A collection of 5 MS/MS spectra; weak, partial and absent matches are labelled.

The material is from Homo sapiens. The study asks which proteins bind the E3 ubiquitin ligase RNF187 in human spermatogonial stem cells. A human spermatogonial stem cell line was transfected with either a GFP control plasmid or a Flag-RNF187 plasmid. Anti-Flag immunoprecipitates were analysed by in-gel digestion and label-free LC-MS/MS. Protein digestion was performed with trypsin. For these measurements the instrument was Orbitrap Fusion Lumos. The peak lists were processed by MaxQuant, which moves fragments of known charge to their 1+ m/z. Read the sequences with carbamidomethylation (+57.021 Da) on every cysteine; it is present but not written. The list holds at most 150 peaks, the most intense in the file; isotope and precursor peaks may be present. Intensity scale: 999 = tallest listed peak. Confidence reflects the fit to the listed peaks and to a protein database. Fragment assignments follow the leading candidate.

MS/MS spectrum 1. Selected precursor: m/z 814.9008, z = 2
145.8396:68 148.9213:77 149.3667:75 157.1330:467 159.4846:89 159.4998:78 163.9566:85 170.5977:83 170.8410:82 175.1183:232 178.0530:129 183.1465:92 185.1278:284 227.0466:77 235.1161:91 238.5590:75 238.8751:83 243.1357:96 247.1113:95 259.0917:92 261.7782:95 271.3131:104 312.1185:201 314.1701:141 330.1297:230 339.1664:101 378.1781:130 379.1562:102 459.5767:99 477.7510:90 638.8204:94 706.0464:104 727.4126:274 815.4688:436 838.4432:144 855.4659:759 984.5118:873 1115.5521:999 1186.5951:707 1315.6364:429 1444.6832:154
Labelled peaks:
mz,ion
175.1183,y_1 +R
727.4126,y_6
855.4659,y_7 +Q
984.5118,y_8 +E
1115.5521,y_9 +M
1186.5951,y_10 +A
1315.6364,y_11 +E
1444.6832,y_12 +E
185.1278,b_2 +AL
314.1701,b_3 +E
838.4432,y_7-NH3
157.1330,a_2
243.1357,internal LE
259.0917,internal EE
312.1185,internal EEA-H2O
330.1297,internal EEA
Peptide call: ALEEAMEQKAE(-18.01)LER (prob. 40%); or ALEEAMEQKAELE(-18.01)R (prob. 40%)
Same sequence; the site is what is uncertain.
Measured neutral mass: 1627.787 Da

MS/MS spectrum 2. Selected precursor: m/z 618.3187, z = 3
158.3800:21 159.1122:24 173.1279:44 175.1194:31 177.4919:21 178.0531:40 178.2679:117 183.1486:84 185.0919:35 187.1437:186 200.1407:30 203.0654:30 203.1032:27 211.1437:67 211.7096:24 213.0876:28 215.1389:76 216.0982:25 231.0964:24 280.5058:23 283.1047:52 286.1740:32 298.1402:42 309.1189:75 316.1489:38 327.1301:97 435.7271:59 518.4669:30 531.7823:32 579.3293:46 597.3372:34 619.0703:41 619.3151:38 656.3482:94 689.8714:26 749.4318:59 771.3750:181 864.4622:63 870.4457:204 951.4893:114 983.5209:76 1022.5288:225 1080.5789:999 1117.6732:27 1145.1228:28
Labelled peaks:
mz,ion
175.1194,y_1 +R
656.3482,y_5
771.3750,y_6 +D
870.4457,y_7 +V
435.7271,y_7^2
1080.5789,y_9 +PL
597.3372,y_10^2 +L
231.0964,b_2 +ET
213.0876,b_2-H2O
327.1301,b_3-H2O
203.1032,a_2
183.1486,internal LP-CO
203.0654,internal DS
211.1437,internal LP
216.0982,internal TN
298.1402,internal LDS-H2O
316.1489,internal LDS
Peptide call: ETNLDSLPLVDTHSK(+27.99)R (prob. 35%)
Measured neutral mass: 1851.934 Da

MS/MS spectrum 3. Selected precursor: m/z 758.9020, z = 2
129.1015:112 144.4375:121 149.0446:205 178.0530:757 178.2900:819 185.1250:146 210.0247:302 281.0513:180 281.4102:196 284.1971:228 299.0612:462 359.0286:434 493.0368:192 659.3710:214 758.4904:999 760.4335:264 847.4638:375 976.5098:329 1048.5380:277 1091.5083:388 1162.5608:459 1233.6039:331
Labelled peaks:
mz,ion
659.3710,y_6
847.4638,y_8 +ST
976.5098,y_9 +E
1162.5608,y_11 +AD
1233.6039,y_12 +A
284.1971,b_3 +GIL
Peptide call: GILAADESTGSIAK(+27.99)R (prob. 35%)
Measured neutral mass: 1515.789 Da

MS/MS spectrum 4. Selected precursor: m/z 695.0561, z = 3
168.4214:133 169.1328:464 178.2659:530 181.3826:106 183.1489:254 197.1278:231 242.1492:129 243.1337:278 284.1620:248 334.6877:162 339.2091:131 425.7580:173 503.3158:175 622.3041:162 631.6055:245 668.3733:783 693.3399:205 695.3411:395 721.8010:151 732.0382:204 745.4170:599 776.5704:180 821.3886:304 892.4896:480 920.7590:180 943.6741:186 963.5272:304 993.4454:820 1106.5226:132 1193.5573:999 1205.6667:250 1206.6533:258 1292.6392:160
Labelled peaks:
mz,ion
503.3158,y_4
745.4170,y_7 +GNA
892.4896,y_8 +F
963.5272,y_9 +A
1205.6667,y_11 +LE
242.1492,b_2 +QL
668.3733,b_6
Peptide call: QLLQANPILEAFGNAK(+27.99)TVK (prob. 35%); or QLLQANPILEAFGNAKTVK(+27.99) (prob. 5%)
Same sequence; the site is what is uncertain.
Measured neutral mass: 2082.146 Da

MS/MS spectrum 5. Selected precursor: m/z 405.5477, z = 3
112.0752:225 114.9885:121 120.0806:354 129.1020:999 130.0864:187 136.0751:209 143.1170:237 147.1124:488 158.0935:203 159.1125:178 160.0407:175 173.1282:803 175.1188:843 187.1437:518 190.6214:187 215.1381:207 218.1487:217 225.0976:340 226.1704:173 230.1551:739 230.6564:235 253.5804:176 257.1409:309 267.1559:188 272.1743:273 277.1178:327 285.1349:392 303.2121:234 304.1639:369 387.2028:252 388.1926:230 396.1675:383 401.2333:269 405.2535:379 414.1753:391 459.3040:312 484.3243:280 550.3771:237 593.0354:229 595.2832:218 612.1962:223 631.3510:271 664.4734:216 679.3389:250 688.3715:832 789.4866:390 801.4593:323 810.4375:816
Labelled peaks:
mz,ion
175.1188,y_1 +R
303.2121,y_2 +K
459.3040,y_3 +K(+27.99)
230.1551,y_3^2
631.3510,y_5 +GD
688.3715,y_6 +G
801.4593,y_7 +L
401.2333,y_7^2
285.1349,b_2 +HF
414.1753,b_3 +E
158.0935,y_1-NH3
396.1675,b_3-H2O
257.1409,a_2
120.0806,F immonium
230.6564,y_3^2+i
Peptide call: HFELGGDK(+27.99)KR (prob. 85%); or HFELGGDKK(+27.99)R (prob. 5%)
Same sequence; the site is what is uncertain.
Elemental formula: C53H83N17O16 | Precursor mass error: +0.7 ppm | Measured neutral mass: 1213.621 Da